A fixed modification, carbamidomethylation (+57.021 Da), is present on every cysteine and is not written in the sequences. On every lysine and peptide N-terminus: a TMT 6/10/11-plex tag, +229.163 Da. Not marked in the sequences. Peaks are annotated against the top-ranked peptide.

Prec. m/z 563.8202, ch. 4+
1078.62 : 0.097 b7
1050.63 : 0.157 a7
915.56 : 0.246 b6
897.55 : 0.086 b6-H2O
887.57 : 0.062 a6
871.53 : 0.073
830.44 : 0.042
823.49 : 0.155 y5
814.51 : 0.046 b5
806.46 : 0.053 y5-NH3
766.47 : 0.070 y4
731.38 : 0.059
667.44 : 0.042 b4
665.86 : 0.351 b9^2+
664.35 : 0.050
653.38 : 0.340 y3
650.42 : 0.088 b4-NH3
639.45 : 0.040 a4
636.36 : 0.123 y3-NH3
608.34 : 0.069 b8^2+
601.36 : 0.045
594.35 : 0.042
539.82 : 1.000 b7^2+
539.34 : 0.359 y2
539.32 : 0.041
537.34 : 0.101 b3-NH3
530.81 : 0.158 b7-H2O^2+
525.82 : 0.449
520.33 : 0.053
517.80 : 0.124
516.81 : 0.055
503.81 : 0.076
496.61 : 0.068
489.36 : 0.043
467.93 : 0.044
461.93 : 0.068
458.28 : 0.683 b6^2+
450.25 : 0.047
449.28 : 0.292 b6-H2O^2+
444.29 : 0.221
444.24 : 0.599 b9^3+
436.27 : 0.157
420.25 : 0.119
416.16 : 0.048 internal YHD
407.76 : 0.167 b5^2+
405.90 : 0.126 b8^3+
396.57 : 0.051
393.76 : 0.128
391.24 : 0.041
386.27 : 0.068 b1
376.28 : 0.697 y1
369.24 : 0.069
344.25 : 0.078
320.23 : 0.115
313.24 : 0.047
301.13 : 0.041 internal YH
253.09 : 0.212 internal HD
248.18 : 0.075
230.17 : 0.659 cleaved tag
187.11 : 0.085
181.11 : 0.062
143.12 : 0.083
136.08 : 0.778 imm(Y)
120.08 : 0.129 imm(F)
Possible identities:
#1 RPAIFTYHDVGLNYK (prob. 99%)
Modifications: only the fixed ones
Mass error: -0.1 ppm
Explained intensity: 75%
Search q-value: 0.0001
Order not shown by the fragments: P2-I4

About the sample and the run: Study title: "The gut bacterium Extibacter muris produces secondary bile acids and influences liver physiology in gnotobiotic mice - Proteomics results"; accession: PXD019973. The sample analysed here came from Mus musculus. The sample: material: liver. Cleaved with trypsin. Spectrometer: Q Exactive HF.